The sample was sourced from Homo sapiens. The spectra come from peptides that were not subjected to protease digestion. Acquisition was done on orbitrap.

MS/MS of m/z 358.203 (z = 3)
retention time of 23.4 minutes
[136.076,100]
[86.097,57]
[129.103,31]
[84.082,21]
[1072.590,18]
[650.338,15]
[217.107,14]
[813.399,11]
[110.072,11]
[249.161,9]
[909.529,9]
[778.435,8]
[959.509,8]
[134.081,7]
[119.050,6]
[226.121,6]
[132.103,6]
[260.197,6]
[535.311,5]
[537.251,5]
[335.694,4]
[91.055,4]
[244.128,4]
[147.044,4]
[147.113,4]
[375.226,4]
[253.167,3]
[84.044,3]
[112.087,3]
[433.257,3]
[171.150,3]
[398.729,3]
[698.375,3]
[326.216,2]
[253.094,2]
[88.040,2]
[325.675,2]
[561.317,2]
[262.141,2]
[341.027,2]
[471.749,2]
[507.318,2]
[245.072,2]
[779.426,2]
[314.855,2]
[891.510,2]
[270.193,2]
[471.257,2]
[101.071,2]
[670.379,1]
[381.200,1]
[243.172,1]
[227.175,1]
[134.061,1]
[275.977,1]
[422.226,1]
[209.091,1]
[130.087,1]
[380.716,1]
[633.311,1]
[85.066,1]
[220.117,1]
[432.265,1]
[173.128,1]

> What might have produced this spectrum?
YLRQHDKL - almost certain

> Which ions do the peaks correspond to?
Q-NH3 immonium at 84.044; K-NH3 immonium at 84.082; L/I immonium at 86.097; D immonium at 88.040; Q immonium at 101.071; H immonium at 110.072; R-NH3 immonium at 112.087; y1+ at 132.103; Y immonium at 136.076; y2-NH3+ at 243.172; int. DK at 244.128; a2+ at 249.161; int. HD at 253.094; y2+ at 260.197; int. LR at 270.193; y3+ at 375.226; y6++ at 398.729; int. RQH at 422.226; b3+ at 433.257; b7++ at 471.257; int. LRQH at 535.311; int. RQHD at 537.251; b4+ at 561.317; a5+ at 670.379; b5+ at 698.375; y6-H2O+ at 778.435; y6-NH3+ at 779.426; b6+ at 813.399; y7-H2O+ at 891.510; y7+ at 909.529; p+ at 1072.590

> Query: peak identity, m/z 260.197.
m/z: 260.197 | Ion: y2+ | Description: the last 2 residues (KL), charge 1+

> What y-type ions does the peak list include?
y1, y2, y3, y6 and y7.

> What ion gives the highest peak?
Assignment for m/z 136.076: Y immonium, i.e. the immonium ion of tyrosine.

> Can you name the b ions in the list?
b3, b4, b5, b6 and b7.